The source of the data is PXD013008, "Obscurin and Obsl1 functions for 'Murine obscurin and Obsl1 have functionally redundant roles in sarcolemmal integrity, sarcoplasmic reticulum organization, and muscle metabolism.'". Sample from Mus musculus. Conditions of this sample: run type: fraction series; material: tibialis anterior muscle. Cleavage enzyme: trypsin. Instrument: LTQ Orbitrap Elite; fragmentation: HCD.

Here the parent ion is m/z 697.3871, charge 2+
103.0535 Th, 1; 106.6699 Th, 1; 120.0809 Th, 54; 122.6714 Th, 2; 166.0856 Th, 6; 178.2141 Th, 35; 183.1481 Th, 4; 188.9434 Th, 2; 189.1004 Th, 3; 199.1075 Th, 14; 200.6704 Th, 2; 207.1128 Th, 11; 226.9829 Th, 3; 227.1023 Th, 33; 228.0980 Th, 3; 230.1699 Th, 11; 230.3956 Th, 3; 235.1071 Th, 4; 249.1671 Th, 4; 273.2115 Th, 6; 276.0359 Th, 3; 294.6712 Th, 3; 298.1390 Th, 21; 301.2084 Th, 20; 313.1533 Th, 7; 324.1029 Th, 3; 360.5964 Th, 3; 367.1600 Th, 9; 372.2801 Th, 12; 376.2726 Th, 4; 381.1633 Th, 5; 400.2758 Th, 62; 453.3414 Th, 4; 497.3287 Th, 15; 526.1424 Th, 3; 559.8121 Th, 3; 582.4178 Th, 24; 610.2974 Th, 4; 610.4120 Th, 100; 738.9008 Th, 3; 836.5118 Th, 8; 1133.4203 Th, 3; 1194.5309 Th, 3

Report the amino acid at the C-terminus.
F (phenylalanine).

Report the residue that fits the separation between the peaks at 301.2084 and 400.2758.
The peaks are 99.0674 apart, matching valine (V) with residue mass 99.0684.

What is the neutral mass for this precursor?
1392.760 Da, the result of (m/z minus 1.00728) times 2.

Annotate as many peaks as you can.
166.0856,y1
313.1533,y2
301.2084,b1
400.2758,b2
497.3287,b3
610.4120,b4
836.5118,b6
273.2115,a1
372.2801,a2
582.4178,a4
199.1075,int(PE-CO)
207.1128,int(SF-CO)
227.1023,int(PE)
235.1071,int(SF)
298.1390,int(PEA)
120.0809,imm F
230.1699,tag ion

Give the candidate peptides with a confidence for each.
[TMT6plex]-AVPIPEASSFF, probability 90%

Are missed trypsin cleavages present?
None.

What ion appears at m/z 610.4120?
The m/z 610.4120 peak is b4, meaning the first 4 residues (AVPI), charge 1+.